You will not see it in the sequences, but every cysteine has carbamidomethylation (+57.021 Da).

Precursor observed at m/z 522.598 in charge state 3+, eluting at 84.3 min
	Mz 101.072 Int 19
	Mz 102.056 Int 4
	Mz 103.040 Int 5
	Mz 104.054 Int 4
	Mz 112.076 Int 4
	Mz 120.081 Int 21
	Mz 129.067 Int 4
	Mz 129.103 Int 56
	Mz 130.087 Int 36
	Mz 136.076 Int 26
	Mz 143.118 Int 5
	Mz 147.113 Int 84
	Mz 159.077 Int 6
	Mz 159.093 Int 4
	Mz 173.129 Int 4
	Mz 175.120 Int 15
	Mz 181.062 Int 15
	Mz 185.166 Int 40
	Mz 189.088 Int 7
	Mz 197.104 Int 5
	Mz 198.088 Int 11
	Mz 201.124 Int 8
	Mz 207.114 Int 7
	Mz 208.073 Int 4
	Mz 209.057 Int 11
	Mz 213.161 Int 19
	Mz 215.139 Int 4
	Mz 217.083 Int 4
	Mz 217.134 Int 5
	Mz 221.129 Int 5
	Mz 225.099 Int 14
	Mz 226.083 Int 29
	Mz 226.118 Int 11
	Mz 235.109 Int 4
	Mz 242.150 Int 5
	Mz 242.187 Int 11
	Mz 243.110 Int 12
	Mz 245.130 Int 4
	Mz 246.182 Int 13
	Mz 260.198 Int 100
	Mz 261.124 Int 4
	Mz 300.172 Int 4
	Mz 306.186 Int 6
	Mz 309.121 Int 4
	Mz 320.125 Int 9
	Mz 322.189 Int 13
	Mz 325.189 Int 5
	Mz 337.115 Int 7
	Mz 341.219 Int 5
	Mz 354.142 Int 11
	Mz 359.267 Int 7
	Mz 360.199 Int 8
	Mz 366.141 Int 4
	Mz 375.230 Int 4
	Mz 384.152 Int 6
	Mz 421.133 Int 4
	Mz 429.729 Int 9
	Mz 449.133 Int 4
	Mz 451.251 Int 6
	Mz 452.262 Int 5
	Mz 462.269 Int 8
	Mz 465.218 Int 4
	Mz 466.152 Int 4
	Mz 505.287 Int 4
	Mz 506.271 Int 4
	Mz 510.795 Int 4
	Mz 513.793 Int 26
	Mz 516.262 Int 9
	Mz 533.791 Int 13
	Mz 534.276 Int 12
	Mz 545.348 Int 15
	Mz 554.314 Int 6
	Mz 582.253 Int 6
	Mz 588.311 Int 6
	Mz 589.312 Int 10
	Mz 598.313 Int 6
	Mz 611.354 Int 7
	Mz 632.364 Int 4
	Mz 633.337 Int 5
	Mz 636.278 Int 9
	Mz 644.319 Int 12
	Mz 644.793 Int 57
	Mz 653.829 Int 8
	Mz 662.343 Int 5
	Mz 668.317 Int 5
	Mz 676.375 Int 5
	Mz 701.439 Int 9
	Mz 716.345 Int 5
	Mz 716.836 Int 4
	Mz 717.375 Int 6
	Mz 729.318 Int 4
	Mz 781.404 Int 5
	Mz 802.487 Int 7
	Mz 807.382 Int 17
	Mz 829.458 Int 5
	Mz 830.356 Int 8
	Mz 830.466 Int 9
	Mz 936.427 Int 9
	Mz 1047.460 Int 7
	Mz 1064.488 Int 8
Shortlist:
1. QNQEYQRLMDIK	99%
Modifications: none
Chemical formula: C66H108N20O22S
Monoisotopic mass: 1564.7668 Da
Share of listed intensity explained: 47%
Backbone bonds with an ion: 7 of 11
Protein match: Keratin, type I cytoskeletal 19 (KRT19, P08727)
Measured neutral mass: 1564.772 Da
Marked peaks:
147.113 → y_1
260.198 → y_2
506.271 → y_4
452.262 → y_7++
533.791 → y_8++
598.313 → y_9++
662.343 → y_10++
243.110 → b_2
129.103 → y_1-H2O
130.087 → y_1-NH3
242.187 → y_2-H2O
589.312 → y_9-H2O++
653.829 → y_10-NH3++
225.099 → b_2-H2O
226.083 → b_2-NH3
354.142 → b_3-NH3
465.218 → b_7-H2O++
644.793 → b_10-H2O++
101.072 → a_1
516.262 → int RLMD
102.056 → Imm-E
104.054 → Imm-M
136.076 → Imm-Y

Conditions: The sample was obtained from Homo sapiens. The sample: material: colorectal tissue, microdissected cells (FFPE); clinical group: adenoma. Digest: trypsin. Fragmentation used: HCD.